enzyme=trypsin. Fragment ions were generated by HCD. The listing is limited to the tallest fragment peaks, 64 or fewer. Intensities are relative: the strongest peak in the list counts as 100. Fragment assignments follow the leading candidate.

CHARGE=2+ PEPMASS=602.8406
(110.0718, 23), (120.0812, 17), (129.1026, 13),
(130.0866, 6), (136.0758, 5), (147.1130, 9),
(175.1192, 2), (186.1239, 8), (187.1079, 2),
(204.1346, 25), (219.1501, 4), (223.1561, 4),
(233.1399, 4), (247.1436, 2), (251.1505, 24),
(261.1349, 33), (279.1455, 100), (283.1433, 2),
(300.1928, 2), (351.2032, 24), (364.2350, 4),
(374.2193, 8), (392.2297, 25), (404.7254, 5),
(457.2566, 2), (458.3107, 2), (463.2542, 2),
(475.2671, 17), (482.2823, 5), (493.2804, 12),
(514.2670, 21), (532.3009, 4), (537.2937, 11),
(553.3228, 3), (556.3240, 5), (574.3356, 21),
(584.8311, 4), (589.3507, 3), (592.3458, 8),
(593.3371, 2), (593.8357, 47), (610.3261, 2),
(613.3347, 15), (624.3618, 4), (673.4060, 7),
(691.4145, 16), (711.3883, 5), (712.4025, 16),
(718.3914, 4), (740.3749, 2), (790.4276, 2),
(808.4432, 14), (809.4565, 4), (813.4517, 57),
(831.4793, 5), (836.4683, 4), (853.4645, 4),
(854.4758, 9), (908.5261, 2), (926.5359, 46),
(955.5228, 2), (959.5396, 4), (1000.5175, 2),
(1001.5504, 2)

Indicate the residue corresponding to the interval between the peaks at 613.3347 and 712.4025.
Gap of 99.0678 observed, consistent with residue mass 99.0684 for valine (V).

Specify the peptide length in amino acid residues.
Residue count: 10.

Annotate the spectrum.
147.1130 is y1 | 204.1346 is y2 | 351.2032 is y3 | 514.2670 is y4 | 613.3347 is y5 | 712.4025 is y6 | 813.4517 is y7 | 926.5359 is y8 | 532.3009 is y9++ | 279.1455 is b2 | 392.2297 is b3 | 493.2804 is b4 | 592.3458 is b5 | 691.4145 is b6 | 854.4758 is b7 | 1001.5504 is b8 | 129.1026 is y1-H2O | 130.0866 is y1-NH3 | 186.1239 is y2-H2O | 187.1079 is y2-NH3 | 908.5261 is y8-H2O | 261.1349 is b2-H2O | 374.2193 is b3-H2O | 475.2671 is b4-H2O | 574.3356 is b5-H2O | 673.4060 is b6-H2O | 836.4683 is b7-H2O | 251.1505 is a2 | 364.2350 is a3 | 593.8357 is parent-H2O++ | 300.1928 is internal TVV | 463.2542 is internal TVVY | 110.0718 is H immonium | 120.0812 is F immonium | 136.0758 is Y immonium

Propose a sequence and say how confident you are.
{"[Acetyl]-VHLTVVYFGK": "99%"}

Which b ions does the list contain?
b2, b3, b4, b5, b6, b7 and b8.

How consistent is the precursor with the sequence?
With a calculated m/z of 602.8399, the error comes to +1.2 ppm.

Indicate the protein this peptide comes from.
Chondroitin sulfate N-acetylgalactosaminyltransferase 1 (CSGALNACT1, Q8TDX6), residues 294 to 303.

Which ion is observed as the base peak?
m/z 279.1455 is identified as b2, representing the first 2 residues (VH), charge 1+.